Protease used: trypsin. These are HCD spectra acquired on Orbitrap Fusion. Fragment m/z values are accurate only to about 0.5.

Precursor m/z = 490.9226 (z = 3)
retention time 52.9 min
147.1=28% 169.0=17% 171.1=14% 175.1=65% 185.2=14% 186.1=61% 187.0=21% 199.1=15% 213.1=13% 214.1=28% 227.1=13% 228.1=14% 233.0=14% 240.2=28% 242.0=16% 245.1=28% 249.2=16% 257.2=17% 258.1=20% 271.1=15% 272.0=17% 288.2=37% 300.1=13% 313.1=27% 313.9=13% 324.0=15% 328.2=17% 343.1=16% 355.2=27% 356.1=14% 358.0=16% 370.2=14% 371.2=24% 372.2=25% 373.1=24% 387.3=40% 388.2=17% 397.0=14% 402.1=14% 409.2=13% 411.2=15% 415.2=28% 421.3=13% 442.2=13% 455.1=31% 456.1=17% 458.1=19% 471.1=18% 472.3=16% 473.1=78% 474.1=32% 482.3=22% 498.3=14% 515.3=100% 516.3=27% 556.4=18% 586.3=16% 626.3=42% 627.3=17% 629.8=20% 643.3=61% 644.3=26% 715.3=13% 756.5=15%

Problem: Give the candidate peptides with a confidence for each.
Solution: NVEQDELQQVIR (0.99)

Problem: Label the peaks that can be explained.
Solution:
mz,ion
175.1,y1
288.2,y2
387.3,y3
515.3,y4
643.3,y5
756.5,y6
214.1,b2
343.1,b3
586.3,b5
715.3,b6
498.3,y4-17
186.1,a2
516.3,y4 iso1
644.3,y5 iso1